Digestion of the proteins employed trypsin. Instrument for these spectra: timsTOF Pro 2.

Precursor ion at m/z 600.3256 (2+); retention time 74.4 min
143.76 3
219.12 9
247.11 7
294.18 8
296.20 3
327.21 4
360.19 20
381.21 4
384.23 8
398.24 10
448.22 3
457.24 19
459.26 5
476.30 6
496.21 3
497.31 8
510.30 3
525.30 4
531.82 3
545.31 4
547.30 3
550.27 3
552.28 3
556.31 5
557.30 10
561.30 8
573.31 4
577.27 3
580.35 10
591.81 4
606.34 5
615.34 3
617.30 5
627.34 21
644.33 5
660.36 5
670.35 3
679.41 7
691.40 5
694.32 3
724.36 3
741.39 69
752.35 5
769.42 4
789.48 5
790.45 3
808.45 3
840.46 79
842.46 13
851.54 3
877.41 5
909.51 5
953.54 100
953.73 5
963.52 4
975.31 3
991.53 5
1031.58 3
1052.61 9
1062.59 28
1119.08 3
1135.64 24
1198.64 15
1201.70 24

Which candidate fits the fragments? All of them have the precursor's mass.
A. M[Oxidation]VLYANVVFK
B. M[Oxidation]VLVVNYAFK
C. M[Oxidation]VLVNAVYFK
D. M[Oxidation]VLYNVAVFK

Final answer: C, M[Oxidation]VLVNAVYFK.

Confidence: 0.99
Marked peaks:
* 219.12 = a_2
* 247.11 = b_2
* 294.18 = y_2
* 296.20 = b_3-CH4SO
* 360.19 = b_3
* 398.24 = internal LVNA
* 457.24 = y_3
* 459.26 = b_4
* 545.31 = a_5
* 556.31 = y_4
* 573.31 = b_5
* 591.81 = parent-NH3++
* 627.34 = y_5
* 644.33 = b_6
* 679.41 = b_7-CH4SO
* 724.36 = y_6-NH3
* 741.39 = y_6
* 840.46 = y_7
* 953.54 = y_8
* 1052.61 = y_9